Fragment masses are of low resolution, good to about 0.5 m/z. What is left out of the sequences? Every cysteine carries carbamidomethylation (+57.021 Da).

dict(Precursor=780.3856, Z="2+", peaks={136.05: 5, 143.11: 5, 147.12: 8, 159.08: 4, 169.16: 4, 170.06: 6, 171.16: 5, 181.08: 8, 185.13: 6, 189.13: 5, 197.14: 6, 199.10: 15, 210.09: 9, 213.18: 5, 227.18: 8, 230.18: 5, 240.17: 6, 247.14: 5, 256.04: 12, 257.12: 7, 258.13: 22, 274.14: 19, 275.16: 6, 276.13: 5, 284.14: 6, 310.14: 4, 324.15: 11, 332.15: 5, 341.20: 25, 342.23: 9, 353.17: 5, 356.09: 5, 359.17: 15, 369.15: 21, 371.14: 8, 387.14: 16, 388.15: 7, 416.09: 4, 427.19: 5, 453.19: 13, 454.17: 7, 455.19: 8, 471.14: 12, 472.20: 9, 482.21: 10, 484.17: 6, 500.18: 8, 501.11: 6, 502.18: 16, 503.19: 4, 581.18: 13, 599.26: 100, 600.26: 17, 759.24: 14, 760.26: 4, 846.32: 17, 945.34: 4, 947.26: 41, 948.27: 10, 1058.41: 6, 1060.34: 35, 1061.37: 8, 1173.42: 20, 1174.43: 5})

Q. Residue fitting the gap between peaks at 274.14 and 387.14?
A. A residue mass of 113.08, that of leucine or isoleucine (L/I), matches the observed gap of 113.00.

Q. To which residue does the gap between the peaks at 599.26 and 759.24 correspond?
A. Spacing 159.98 -> cysteine (C) with carbamidomethylation, residue mass 160.03.

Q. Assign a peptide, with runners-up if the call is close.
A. ESGLLITSCPPEEK
P(correct): 99%
Lower-ranked matches: n/a

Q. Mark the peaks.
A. {"147.12": "y1", "189.13": "a2", "199.10": "b2-H2O", "256.04": "b3-H2O", "258.13": "y2-H2O", "274.14": "b3", "276.13": "y2", "359.17": "a4", "369.15": "b4-H2O", "387.14": "b4", "482.21": "b5-H2O", "484.17": "y4-H2O", "500.18": "b5", "502.18": "y4", "503.19": "y4 iso1", "581.18": "y5-H2O", "599.26": "y5", "600.26": "y5 iso1", "759.24": "y6", "760.26": "y6 iso1", "846.32": "y7", "947.26": "y8", "948.27": "y8 iso1", "1058.41": "b10", "1060.34": "y9", "1061.37": "y9 iso1", "1173.42": "y10", "1174.43": "y10 iso1"}

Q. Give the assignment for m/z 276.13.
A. Ion: y2. m/z: 276.13. Corresponds to the last 2 residues (EK), charge 1+.